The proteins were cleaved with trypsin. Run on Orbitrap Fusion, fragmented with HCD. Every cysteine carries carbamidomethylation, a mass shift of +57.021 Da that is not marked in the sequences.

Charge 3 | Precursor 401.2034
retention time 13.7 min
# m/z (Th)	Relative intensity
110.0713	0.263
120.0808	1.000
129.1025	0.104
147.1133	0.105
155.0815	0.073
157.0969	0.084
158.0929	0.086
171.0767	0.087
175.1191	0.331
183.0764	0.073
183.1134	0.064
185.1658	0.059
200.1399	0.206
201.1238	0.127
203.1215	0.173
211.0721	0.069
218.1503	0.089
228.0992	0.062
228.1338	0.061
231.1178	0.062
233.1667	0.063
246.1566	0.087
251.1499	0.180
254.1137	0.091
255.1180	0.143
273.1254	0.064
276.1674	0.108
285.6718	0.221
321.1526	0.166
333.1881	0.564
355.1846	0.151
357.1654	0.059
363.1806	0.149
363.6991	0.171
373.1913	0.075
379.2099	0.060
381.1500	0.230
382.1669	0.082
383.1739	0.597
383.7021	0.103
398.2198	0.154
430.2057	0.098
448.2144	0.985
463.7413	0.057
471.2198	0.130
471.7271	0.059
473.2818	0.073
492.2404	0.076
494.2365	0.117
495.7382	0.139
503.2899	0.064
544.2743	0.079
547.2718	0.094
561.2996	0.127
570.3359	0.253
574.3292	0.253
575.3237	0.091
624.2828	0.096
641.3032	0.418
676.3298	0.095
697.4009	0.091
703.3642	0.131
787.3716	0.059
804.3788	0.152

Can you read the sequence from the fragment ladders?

The precursor, m/z 401.2034 with charge state 3+, has neutral mass 1200.588 Da.

y series read C-terminus first; origin at water plus a proton (19.018):
y1 175.1191: +156.1013 = R
y2 246.1566: +71.0375 = A
y3 333.1881: +87.0315 = S
y4 448.2144: +115.0263 = D
y5 561.2996: +113.0852 = L/I
y6 676.3298: +115.0302 = D
y7 804.3788: +128.0490 = Q
Intact peptide (MH+) less the final y ion: 397.22 = a stretch that the mass alone does not identify

Start at 1.007 (a proton) and follow the b series from the N-terminus:
b? 398.2198: +397.2125 = a stretch that the mass alone does not identify
b? 641.3032: +243.0834 = a gap, perhaps D + Q, or E + N, or G + W

From these steps alone: [397.2125]QDLDSAR. Any L could be I.

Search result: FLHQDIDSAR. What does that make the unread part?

397.2125 Da is FLH, whose residues add up to 397.211.
Peptide mass: 1200.589 Da (calculated).

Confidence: 99%
Peak labels: immonium F (120.08), y4 (448.21), y3 (333.19), b5 (641.30), y1 (175.12), immonium H (110.07), internal-HQD (381.15), internal-LH (251.15), b5^2+ (321.15), b3 (398.22), y7 (804.38), y8^2+ (471.22), y5 (561.30), internal-LHQD (494.24), y4-H2O (430.21), b5-NH3 (624.28), y6 (676.33), y2 (246.16), y1-NH3 (158.09), y5-NH3 (544.27), a2 (233.17), internal-LHQ (379.21)